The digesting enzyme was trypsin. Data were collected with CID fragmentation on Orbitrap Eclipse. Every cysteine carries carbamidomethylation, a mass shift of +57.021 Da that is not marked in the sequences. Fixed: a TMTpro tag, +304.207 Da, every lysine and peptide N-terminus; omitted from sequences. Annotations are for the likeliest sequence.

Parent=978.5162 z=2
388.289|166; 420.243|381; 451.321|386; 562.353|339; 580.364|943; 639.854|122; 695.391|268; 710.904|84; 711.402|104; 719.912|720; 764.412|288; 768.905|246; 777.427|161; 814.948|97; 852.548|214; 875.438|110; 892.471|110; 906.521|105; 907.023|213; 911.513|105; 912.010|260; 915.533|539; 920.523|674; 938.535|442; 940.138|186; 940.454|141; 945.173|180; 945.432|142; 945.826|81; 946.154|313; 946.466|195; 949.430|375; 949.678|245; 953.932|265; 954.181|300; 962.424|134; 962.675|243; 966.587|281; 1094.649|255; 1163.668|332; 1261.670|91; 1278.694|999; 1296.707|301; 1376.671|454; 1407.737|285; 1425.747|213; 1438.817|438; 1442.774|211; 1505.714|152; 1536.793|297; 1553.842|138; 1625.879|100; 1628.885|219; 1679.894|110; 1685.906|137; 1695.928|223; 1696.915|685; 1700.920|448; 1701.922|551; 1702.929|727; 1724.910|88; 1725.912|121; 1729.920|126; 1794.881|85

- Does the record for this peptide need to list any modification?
  Yes, the following: phosphorylation on S5.

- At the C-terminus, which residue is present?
  K (lysine).

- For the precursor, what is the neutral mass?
  First m/z − 1.00728, then × 2: 1955.018 Da.

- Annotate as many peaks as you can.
  451.321 y1 +K; 580.364 y2 +E; 695.391 y3 +D; 1536.793 y7; 768.905 y7++; 420.243 b1 +D; 852.548 b2 +K; 966.587 b3 +N; 1094.649 b4 +Q; 1376.671 b6 +S(ph)D; 1505.714 b7 +E; 562.353 y2-H2O; 764.412 y4-H3PO4; 892.471 y5-H3PO4; 1438.817 y7-H3PO4; 719.912 y7-H3PO4++; 1163.668 b5-H3PO4; 1278.694 b6-H3PO4; 639.854 b6-H3PO4++; 1407.737 b7-H3PO4

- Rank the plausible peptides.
  DKNQS(ph)DEK
Confidence: 99%

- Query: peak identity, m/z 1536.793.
  At m/z 1536.793: y7, corresponding to the last 7 residues (KNQSDEK), charge 1+.

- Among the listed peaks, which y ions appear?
  y1, y2, y3 and y7.